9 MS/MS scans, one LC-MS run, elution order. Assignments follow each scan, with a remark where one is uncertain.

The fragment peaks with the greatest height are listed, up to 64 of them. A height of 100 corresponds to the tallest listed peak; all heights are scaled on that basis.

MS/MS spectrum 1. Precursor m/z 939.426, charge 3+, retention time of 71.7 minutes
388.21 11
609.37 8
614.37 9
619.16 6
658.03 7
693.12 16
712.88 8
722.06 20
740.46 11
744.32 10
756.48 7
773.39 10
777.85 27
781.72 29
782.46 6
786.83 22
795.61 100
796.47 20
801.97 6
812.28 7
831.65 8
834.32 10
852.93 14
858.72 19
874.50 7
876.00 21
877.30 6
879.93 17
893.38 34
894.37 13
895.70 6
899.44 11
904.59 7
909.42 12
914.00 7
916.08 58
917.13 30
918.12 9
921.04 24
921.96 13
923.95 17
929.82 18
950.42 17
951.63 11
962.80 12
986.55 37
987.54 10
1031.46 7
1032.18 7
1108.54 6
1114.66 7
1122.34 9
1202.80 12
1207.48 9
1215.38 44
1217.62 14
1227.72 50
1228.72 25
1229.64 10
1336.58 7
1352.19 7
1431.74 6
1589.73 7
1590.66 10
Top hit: GGP[Oxidation]GERGEHGPP[Oxidation]GPAGFP[Oxidation]GAP[Oxidation]GQNGEP[Oxidation]GAK (very weak) / GGP[Oxidation]GERGEHGP[Oxidation]PGPAGFP[Oxidation]GAP[Oxidation]GQNGEP[Oxidation]GAK (very weak)
These differ only in where the modification sits.
Fragment assignments (top candidate): 388.21 (y4) | 986.55 (y10) | 1114.66 (y12 +GA) | 1227.72 (y13 +P[Oxidation]) | 614.37 (y13++) | 1431.74 (y15 +GF) | 962.80 (y21++) | 1031.46 (y22++ +H) | 801.97 (y25+++ +RGE) | 756.48 (b8) | 893.38 (b9 +H) | 950.42 (b10 +G) | 1217.62 (b13 +PP[Oxidation]G) | 658.03 (b14++ +P) | 722.06 (b16++ +AG) | 1589.73 (b17 +F) | 795.61 (b17++) | 916.08 (b20++ +P[Oxidation]GA) | 1122.34 (b24++) | 1215.38 (b26++ +GE) | 712.88 (b16-H2O++) | 894.37 (b9 M+1) | 987.54 (y10 M+1) | 1228.72 (y13 M+1)

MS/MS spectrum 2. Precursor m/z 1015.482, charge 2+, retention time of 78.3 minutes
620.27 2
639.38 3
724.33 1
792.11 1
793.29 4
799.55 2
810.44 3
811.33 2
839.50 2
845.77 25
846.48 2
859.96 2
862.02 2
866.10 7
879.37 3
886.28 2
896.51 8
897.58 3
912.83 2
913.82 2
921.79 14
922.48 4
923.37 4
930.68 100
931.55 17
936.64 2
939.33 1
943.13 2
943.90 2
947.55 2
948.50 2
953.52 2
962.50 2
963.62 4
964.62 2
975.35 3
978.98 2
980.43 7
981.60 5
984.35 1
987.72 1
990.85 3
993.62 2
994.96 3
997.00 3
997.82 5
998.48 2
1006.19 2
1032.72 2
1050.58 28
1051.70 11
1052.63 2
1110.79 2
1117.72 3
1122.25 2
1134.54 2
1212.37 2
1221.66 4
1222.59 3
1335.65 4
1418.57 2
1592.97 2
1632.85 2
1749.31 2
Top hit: GLP[Oxidation]GPP[Oxidation]GSNGNPGPP[Oxidation]GSSGPPGK (weak) / GLP[Oxidation]GPP[Oxidation]GSNGNPGPPGSSGPP[Oxidation]GK (very weak)
These differ only in where the modification sits.
Fragment assignments (top candidate): 896.51 (y10) | 953.52 (y11 +G) | 1050.58 (y12 +P) | 1221.66 (y14 +GN) | 1335.65 (y15 +N) | 845.77 (y19++) | 930.68 (y21++ +P[Oxidation]G) | 980.43 (b11) | 1134.54 (b13 +PG) | 879.37 (y10-NH3) | 921.79 (y21-H2O++) | 962.50 (b11-H2O) | 897.58 (y10 M+1) | 981.60 (b11 M+1) | 1051.70 (y12 M+1) | 1222.59 (y14 M+1)

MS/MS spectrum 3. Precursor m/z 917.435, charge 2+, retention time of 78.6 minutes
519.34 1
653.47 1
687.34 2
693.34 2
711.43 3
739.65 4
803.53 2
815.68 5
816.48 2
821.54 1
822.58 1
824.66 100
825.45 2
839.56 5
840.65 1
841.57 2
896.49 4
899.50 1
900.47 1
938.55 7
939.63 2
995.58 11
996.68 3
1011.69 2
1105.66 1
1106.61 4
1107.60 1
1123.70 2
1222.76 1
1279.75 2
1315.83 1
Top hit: GEP[Oxidation]GPTGVQGPPGPAGEEGK (moderate)
Fragment assignments: 519.34 (y5) | 938.55 (y10) | 995.58 (y11 +G) | 1123.70 (y12 +Q) | 1279.75 (y14 +GV) | 739.65 (y16++ +PT) | 824.66 (y18++ +P[Oxidation]G) | 711.43 (b8) | 839.56 (b9 +Q) | 896.49 (b10 +G) | 1106.61 (y12-NH3) | 815.68 (y18-H2O++) | 840.65 (b9 M+1) | 939.63 (y10 M+1) | 996.68 (y11 M+1) | 1107.60 (y12-NH3 M+1)

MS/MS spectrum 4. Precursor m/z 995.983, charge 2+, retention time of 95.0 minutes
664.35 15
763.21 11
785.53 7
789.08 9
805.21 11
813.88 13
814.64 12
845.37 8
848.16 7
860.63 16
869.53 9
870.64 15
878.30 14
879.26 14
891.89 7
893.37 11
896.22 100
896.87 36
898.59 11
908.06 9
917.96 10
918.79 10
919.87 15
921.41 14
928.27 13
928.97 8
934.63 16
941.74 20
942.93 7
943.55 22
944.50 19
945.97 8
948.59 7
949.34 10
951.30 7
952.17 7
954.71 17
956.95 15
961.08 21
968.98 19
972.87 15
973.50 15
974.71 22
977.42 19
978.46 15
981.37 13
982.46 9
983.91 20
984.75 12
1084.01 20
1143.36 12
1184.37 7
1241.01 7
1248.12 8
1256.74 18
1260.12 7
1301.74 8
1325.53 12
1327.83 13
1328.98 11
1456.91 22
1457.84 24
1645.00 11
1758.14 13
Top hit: LQEETLQREEAESTLQS (weak)
Fragment assignments: 664.35 (y6) | 1256.74 (b10) | 1327.83 (b11 +A) | 1456.91 (b12 +E) | 1645.00 (b14 +ST) | 1758.14 (b15 +L) | 1328.98 (b11 M+1) | 1457.84 (b12 M+1)

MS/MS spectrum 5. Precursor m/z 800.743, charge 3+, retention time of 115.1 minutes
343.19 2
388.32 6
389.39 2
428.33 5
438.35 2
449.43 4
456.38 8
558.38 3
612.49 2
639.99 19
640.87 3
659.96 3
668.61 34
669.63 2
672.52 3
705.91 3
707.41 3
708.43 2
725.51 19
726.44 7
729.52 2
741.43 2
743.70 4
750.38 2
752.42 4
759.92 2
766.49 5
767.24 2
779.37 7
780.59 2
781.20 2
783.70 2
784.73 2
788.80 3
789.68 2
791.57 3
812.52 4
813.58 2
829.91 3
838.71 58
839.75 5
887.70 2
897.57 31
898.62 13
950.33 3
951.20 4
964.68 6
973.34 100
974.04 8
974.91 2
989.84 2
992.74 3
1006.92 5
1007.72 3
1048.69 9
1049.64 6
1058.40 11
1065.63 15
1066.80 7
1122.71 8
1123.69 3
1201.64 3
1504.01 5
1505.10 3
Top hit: GEVGLP[Oxidation]GVSGPVGPP[Oxidation]GNPGANGLP[Oxidation]GAK (moderate)
Fragment assignments: 388.32 (y4) | 558.38 (y6 +GL) | 672.52 (y7 +N) | 897.57 (y10 +PGA) | 449.43 (y10++) | 639.99 (y14++) | 668.61 (y15++ +G) | 766.49 (y17++ +PV) | 838.71 (y19++ +SG) | 973.34 (y22++ +P[Oxidation]GV) | 1058.40 (y24++ +GL) | 456.38 (b5) | 725.51 (b8 +P[Oxidation]GV) | 812.52 (b9 +S) | 1065.63 (b12 +GPV) | 1122.71 (b13 +G) | 752.42 (b17++) | 707.41 (b8-H2O) | 1048.69 (b12-NH3) | 428.33 (a5) | 389.39 (y4 M+1) | 708.43 (b8-H2O M+1) | 726.44 (b8 M+1) | 813.58 (b9 M+1) | 898.62 (y10 M+1) | 1049.64 (b12-NH3 M+1) | 1066.80 (b12 M+1) | 1123.69 (b13 M+1)

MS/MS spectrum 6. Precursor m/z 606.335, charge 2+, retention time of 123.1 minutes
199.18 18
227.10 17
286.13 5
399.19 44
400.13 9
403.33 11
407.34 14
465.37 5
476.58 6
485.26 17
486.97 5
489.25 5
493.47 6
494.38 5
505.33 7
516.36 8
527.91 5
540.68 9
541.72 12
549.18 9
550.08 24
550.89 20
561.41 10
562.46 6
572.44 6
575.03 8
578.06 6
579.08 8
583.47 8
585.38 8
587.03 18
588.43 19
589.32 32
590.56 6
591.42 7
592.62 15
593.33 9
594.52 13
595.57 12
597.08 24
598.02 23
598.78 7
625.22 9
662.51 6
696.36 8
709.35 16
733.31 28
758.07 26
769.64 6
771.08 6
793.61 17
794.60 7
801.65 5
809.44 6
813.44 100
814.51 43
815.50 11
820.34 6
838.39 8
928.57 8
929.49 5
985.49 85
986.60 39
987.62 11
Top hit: ILGDPEALRDL (very strong)
Modifications: none
Fragment assignments: 403.33 (y3 +RDL) | 516.36 (y4 +L) | 813.44 (y7 +PEA) | 407.34 (y7++) | 928.57 (y8 +D) | 985.49 (y9 +G) | 493.47 (y9++) | 227.10 (b2 +IL) | 399.19 (b4 +GD) | 625.22 (b6 +PE) | 696.36 (b7 +A) | 809.44 (b8 +L) | 199.18 (a2) | 400.13 (b4 M+1) | 814.51 (y7 M+1) | 929.49 (y8 M+1) | 986.60 (y9 M+1)

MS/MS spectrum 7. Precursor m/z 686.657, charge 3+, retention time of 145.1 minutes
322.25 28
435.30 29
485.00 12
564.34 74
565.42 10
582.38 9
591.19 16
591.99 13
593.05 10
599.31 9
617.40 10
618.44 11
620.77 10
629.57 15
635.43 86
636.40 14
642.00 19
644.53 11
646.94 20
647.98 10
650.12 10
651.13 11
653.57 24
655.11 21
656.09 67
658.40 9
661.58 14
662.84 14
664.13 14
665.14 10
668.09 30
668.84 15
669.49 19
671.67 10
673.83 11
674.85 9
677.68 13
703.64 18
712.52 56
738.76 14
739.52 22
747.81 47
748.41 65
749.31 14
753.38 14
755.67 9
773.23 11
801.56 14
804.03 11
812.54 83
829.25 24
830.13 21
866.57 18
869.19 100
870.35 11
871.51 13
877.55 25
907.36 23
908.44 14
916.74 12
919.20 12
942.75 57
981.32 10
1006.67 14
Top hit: RNM[Oxidation]DGYIDAEELAEIFR (very strong)
Modifications: oxidation on M3
Fragment assignments: 322.25 (y2 +FR) | 435.30 (y3 +I) | 564.34 (y4 +E) | 635.43 (y5 +A) | 748.41 (y6 +L) | 877.55 (y7 +E) | 653.57 (y11++) | 753.38 (b6) | 656.09 (b11++) | 712.52 (b12++ +L) | 747.81 (b13++ +A) | 812.54 (b14++ +E) | 869.19 (b15++ +I) | 942.75 (b16++ +F) | 617.40 (y5-H2O) | 565.42 (y4 M+1) | 636.40 (y5 M+1) | 749.31 (y6 M+1)

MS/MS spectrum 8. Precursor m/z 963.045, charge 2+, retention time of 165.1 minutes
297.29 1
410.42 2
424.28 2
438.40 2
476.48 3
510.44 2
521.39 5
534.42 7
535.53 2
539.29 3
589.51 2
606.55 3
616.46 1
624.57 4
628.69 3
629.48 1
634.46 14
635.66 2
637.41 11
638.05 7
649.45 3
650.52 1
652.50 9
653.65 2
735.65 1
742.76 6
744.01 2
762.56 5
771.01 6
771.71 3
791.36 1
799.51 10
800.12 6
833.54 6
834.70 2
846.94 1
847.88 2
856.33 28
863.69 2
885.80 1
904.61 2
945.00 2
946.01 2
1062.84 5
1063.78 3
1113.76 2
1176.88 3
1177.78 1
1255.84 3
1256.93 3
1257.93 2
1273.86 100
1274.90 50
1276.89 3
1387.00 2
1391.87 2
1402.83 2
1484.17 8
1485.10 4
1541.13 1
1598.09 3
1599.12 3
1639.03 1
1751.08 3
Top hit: TLLGGPIPNTGAALDFVLR (very strong)
Modifications: none
Fragment assignments: 534.42 (y4) | 649.45 (y5 +D) | 762.56 (y6 +L) | 833.54 (y7 +A) | 904.61 (y8 +A) | 1273.86 (y12) | 637.41 (y12++) | 1387.00 (y13 +I) | 771.01 (y15++ +GP) | 1598.09 (y16 +G) | 799.51 (y16++) | 856.33 (y17++ +L) | 539.29 (b6) | 652.50 (b7 +I) | 863.69 (b9 +PN) | 1276.89 (b14) | 1391.87 (b15 +D) | 1751.08 (b18 +FVL) | 1255.84 (y12-H2O) | 424.28 (b5-H2O) | 521.39 (b6-H2O) | 634.46 (b7-H2O) | 624.57 (a7) | 535.53 (y4 M+1) | 635.66 (b7-H2O M+1) | 650.52 (y5 M+1) | 653.65 (b7 M+1) | 834.70 (y7 M+1) | 1274.90 (y12 M+1) | 1599.12 (y16 M+1)

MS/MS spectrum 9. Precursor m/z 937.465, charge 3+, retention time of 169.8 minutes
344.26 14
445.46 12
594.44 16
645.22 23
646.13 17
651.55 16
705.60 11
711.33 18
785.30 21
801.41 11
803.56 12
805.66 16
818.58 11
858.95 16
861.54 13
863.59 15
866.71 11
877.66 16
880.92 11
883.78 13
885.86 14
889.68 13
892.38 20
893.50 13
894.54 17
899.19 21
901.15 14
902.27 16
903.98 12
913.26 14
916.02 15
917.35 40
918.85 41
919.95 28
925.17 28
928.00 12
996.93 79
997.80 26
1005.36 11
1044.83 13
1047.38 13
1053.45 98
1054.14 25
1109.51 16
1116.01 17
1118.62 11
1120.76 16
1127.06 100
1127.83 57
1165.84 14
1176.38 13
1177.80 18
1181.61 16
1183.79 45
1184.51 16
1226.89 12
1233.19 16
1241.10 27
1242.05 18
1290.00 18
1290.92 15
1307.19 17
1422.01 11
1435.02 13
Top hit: TPMDIFIC[Carbamidomethyl]TYFMPAAPRPELPDVK at M+1 (moderate)
Fragment assignments: 645.22 (y12++) | 711.33 (y13++ +M) | 996.93 (y17++) | 1053.45 (y18++ +I) | 1127.06 (y19++ +F) | 1241.10 (y21++ +DI) | 818.58 (b7)

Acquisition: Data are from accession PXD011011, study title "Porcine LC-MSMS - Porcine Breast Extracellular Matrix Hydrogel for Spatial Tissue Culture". This one is from Sus scrofa domesticus. Digestion enzyme: trypsin. For these measurements the instrument was LTQ Orbitrap Elite. Expect fragment mass errors of up to 0.5 m/z.